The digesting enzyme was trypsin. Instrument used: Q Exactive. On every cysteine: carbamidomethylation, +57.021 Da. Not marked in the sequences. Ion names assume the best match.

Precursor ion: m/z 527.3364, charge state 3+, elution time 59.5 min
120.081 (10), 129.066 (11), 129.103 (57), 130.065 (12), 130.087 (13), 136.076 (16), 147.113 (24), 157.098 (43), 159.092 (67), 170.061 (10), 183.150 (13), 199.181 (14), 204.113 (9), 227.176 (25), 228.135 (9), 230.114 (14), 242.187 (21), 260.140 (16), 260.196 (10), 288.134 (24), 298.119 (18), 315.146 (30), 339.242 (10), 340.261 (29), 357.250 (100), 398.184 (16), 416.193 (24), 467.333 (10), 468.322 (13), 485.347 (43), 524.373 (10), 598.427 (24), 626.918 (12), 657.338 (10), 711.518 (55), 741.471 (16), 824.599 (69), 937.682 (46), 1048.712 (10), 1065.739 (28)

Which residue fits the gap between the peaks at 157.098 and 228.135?
A residue mass of 71.037, that of alanine (A), matches the observed gap of 71.037.

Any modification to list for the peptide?
No, nothing to report.

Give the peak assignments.
y3+ 357.25; y7+ 824.60; imm. W 159.09; a2+ 129.10; y6+ 711.52; y8+ 937.68; b2+ 157.10; y4+ 485.35; WQ internal 315.15; IIL internal 340.26; y9+ 1065.74; II internal 227.18; y1+ 147.11; TWQ internal 416.19; y5+ 598.43; TW internal 288.13; y2-H2O+ 242.19; TWQ-H2O internal 398.18; TW-CO internal 260.14; II-CO internal 199.18; GAT internal 230.11; y1-NH3+ 130.09; y4-NH3+ 468.32; GA internal 129.07; y9-NH3+ 1048.71; y2+ 260.20; y4-H2O+ 467.33; y3-H2O+ 339.24; b3+ 228.14

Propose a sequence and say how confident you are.
VGATWQIILLKPLK
Confidence in the match: 99%

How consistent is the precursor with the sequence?
Against the calculated m/z of 527.3360, the error is +0.8 ppm.

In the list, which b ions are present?
b2 and b3.

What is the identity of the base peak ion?
That peak, m/z 357.250, is y3+: the last 3 residues (PLK), charge 1+.

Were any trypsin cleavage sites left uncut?
No.